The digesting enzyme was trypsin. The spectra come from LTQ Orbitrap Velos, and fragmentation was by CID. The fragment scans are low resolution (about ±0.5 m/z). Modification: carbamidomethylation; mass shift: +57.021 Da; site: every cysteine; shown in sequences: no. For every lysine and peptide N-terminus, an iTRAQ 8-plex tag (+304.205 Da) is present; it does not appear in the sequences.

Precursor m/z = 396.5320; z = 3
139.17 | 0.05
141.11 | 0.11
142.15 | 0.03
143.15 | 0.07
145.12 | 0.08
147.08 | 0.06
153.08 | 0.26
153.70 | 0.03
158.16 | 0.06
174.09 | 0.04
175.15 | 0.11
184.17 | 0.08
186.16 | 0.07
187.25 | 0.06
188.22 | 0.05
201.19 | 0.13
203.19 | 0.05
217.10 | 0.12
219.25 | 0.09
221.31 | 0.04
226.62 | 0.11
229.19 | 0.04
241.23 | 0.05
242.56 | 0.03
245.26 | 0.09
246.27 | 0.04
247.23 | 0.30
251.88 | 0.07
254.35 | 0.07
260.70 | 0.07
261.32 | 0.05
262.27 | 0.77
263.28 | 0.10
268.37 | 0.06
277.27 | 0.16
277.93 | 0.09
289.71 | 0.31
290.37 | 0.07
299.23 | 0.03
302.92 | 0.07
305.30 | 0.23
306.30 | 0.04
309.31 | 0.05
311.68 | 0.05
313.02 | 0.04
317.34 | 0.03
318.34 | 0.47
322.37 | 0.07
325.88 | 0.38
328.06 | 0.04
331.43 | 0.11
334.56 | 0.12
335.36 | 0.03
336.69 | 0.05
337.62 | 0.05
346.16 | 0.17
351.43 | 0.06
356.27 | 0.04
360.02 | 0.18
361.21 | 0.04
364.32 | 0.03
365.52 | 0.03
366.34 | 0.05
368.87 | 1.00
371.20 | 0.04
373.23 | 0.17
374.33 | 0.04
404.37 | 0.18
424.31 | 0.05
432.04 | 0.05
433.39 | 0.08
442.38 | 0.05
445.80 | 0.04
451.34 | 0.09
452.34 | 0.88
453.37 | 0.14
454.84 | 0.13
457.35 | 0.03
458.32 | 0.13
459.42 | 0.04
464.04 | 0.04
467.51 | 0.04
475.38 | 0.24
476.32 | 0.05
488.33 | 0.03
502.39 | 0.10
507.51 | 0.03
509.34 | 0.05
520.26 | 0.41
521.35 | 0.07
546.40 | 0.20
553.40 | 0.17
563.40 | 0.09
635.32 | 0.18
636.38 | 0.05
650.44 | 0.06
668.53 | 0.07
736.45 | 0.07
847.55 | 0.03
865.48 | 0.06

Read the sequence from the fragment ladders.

A precursor at m/z 396.5320 with charge 3+ means a neutral mass of 1186.574 Da.

The y series goes from the C-terminus, and its starting value is water plus a proton (19.018):
y1 175.15: +156.13 = R
y2 262.27: +87.12 = S
y4 520.26: +257.99 = a gap consistent with E + E
y5 635.32: +115.06 = D
y6 736.45: +101.13 = T
MH+ - last y ion: 451.13 = F with the terminal +304.21

Series: b; read from: N-terminus; start: a proton (1.007):
b1 452.34: +451.33 = F with the terminal +304.21
b2 553.40: +101.06 = T

Combined: FTD{257.99}SR. These steps give only the mass of each gap.

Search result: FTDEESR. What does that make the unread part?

Gap 257.99 -> EE (258.085)
The whole peptide comes to 1186.577 Da, against 1186.574 measured.

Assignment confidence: 95%
Peak identities:
y1	175.15
y2	262.27
y4	520.26
y4++	260.70
y5	635.32
y5++	318.34
y6	736.45
y6++	368.87
b1	452.34
b2	553.40
y1-NH3	158.16
y3-H2O	373.23
b3-H2O	650.44
b5-H2O++	454.84
a1	424.31
y3-H2O iso1	374.33
b1 iso1	453.37
y4 iso1	521.35
y5 iso1	636.38